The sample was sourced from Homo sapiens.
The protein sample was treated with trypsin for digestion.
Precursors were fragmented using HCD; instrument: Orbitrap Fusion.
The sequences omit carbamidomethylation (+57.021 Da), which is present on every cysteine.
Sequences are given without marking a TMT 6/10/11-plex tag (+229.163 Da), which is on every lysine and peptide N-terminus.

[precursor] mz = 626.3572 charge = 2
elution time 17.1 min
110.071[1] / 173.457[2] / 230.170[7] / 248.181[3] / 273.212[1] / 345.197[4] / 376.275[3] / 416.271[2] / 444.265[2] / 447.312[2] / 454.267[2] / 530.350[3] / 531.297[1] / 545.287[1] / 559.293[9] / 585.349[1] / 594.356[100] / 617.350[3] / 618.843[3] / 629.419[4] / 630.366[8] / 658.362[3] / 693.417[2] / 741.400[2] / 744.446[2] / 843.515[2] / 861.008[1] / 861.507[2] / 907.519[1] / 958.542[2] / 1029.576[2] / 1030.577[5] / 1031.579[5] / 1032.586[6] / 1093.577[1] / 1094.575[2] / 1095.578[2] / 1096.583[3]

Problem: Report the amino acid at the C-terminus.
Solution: K = lysine.

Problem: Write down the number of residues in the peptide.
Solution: The peptide has 7 residues.

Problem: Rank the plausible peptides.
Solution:
#1 DVN[+0.9840]VM[+15.9949]AK (99%)

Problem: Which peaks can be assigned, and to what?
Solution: 376.275 (y1), 447.312 (y2), 594.356 (y3), 693.417 (y4), 907.519 (y6), 345.197 (b1), 444.265 (b2), 559.293 (b3), 658.362 (b4), 530.350 (y3-CH4SO), 629.419 (y4-CH4SO), 744.446 (y5-CH4SO), 843.515 (y6-CH4SO), 741.400 (b5-CH4SO), 416.271 (a2), 531.297 (a3), 630.366 (a4), 617.350 (parent-H2O^2+), 230.170 (tag ion)

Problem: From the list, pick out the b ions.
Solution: b1, b2, b3 and b4.